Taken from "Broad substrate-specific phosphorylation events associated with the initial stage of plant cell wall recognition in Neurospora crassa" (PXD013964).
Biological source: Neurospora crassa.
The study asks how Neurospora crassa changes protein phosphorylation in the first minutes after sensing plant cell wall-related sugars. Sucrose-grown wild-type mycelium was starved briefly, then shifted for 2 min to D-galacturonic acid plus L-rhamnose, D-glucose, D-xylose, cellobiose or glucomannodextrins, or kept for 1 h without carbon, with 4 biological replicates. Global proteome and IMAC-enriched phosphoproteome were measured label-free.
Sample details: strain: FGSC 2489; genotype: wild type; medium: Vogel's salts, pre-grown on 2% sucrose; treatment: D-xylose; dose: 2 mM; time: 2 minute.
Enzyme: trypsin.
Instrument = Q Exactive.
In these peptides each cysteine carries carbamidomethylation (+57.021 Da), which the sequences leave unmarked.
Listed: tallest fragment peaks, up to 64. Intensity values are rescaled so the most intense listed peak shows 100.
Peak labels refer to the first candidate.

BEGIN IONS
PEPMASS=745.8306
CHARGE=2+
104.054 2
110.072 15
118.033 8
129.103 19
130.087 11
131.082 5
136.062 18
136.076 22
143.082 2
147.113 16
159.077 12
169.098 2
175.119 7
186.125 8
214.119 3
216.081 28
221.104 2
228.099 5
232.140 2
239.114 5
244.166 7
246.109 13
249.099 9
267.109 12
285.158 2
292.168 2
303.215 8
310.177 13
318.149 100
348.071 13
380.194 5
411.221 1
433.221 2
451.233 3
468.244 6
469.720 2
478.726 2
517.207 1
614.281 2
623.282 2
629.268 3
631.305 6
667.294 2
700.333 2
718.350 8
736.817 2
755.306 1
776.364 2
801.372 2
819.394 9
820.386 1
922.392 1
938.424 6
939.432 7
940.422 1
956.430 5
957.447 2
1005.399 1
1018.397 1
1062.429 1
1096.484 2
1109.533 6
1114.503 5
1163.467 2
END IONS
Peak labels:
| m/z | ion |
|---|---|
| 147.113 | y1 |
| 310.177 | y2 |
| 411.221 | y3 |
| 468.244 | y4 |
| 631.305 | y5 |
| 718.350 | y6 |
| 819.394 | y7 |
| 956.430 | y8 |
| 478.726 | y8++ |
| 1114.503 | y10 |
| 623.282 | y11++ |
| 159.077 | b2 |
| 246.109 | b3 |
| 129.103 | y1-H2O |
| 130.087 | y1-NH3 |
| 292.168 | y2-H2O |
| 614.281 | y5-NH3 |
| 700.333 | y6-H2O |
| 801.372 | y7-H2O |
| 938.424 | y8-H2O |
| 939.432 | y8-NH3 |
| 469.720 | y8-H2O++ |
| 1096.484 | y10-H2O |
| 228.099 | b3-H2O |
| 517.207 | b6-H2O |
| 755.306 | b8-H2O |
| 1005.399 | b10-H2O |
| 1062.429 | b11-H2O |
| 1163.467 | b12-H2O |
| 131.082 | a2 |
| 736.817 | precursor-H2O++ |
| 221.104 | internal TH-H2O |
| 239.114 | internal TH |
| 104.054 | imm(M) |
| 110.072 | imm(H) |
| 136.076 | imm(Y) |
Match: TGSMGTHTSYGTYK 0.99
Modifications: none
Monoisotopic mass: 1489.6507 Da
Precursor error: -2.7 ppm
Matched intensity: 46%
Backbone bonds with an ion: 11 of 13
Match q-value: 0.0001
Observed mass: 1489.647 Da